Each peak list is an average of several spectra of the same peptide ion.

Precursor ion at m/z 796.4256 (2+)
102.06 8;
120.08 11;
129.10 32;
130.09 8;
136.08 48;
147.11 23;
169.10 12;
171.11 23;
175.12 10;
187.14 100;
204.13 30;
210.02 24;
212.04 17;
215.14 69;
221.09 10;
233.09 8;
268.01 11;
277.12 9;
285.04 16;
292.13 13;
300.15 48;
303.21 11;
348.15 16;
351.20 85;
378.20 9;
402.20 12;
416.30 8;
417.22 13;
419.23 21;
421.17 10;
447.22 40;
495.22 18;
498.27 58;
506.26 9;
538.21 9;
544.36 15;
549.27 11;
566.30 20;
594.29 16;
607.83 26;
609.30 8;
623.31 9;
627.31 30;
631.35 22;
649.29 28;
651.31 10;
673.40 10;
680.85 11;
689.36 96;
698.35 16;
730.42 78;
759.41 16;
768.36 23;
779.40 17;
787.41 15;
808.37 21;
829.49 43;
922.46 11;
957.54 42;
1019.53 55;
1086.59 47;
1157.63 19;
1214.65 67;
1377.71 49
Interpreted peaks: 147.11 -> y1 +K; 303.21 -> y2 +R; 416.30 -> y3 +L; 544.36 -> y4 +Q; 673.40 -> y5 +E; 730.42 -> y6 +G; 829.49 -> y7 +V; 957.54 -> y8 +Q; 1086.59 -> y9 +E; 1157.63 -> y10 +A; 1214.65 -> y11 +G; 607.83 -> y11++; 1377.71 -> y12 +Y; 689.36 -> y12++; 215.14 -> b2 +TL; 378.20 -> b3 +Y; 506.26 -> b5 +GA; 129.10 -> y1-H2O; 130.09 -> y1-NH3; 680.85 -> y12-NH3++; 417.22 -> b4-H2O; 187.14 -> a2; 787.41 -> parent-H2O++; 221.09 -> internal YG; 292.13 -> internal YGA; 421.17 -> internal YGAE; 102.06 -> imm E; 136.08 -> imm Y
First choice: TLYGAEQVGEQLRK (confident, 99%)
Modifications: none | Theoretical neutral mass: 1590.8366 Da | Backbone bonds with an ion: 12 of 13 | Residues the ladder does not order: T1-L2

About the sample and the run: Sampled organism(s): Escherichia coli. Fragmented using HCD.